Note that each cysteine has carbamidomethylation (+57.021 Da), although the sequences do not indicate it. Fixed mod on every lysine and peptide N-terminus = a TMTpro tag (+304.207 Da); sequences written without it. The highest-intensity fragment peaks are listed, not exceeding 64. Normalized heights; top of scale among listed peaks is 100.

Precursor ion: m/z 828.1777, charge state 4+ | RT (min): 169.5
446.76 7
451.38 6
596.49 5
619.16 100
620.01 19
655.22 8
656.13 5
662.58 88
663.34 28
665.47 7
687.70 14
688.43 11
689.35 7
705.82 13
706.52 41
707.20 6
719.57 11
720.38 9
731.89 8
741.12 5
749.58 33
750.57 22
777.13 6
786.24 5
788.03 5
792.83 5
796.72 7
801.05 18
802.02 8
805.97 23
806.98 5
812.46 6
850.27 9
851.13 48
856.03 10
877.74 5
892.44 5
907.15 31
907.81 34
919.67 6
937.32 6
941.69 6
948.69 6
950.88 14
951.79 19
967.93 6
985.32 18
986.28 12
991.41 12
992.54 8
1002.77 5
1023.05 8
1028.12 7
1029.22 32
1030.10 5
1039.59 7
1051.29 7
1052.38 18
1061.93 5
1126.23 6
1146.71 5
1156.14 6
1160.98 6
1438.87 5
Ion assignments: 451.38 -> y1 | 619.16 -> y8^2+ or y14-H2O^3+ | 662.58 -> y9^2+ | 665.47 -> b4 | 705.82 -> y10^2+ | 719.57 -> b12^2+ | 749.58 -> y11^2+ | 801.05 -> b13^2+ | 805.97 -> y12^2+ | 850.27 -> b14^2+ | 892.44 -> b7 | 907.15 -> b15^2+ | 937.32 -> y14^2+ | 950.88 -> b16^2+ | 985.32 -> b17-H2O^2+ | 991.41 -> b8 | 992.54 -> b8 isotope | 1051.29 -> y16^2+
Sequences that fit: {"SESGGLGVSMVEYVLSSSPGDSCLRK": "99%"}
Calculated mass: 3308.6878 Da | Error: -1.8 ppm | Bonds covered: 11 of 25 | Taxon: Homo sapiens | Neutral mass: 3308.682 Da

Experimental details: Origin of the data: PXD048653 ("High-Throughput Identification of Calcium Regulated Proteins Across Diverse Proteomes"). The sample is from Homo sapiens. Recorded for this sample: strain: HEK293T; material: cell lysate, soluble fraction after heating; treatment: thermal gradient 42-62 °C (PISA); fraction: 2. Proteins were proteolysed with trypsin. Instrument and fragmentation method: Orbitrap Eclipse, CID. The fragment scans are low resolution (about ±0.5 m/z).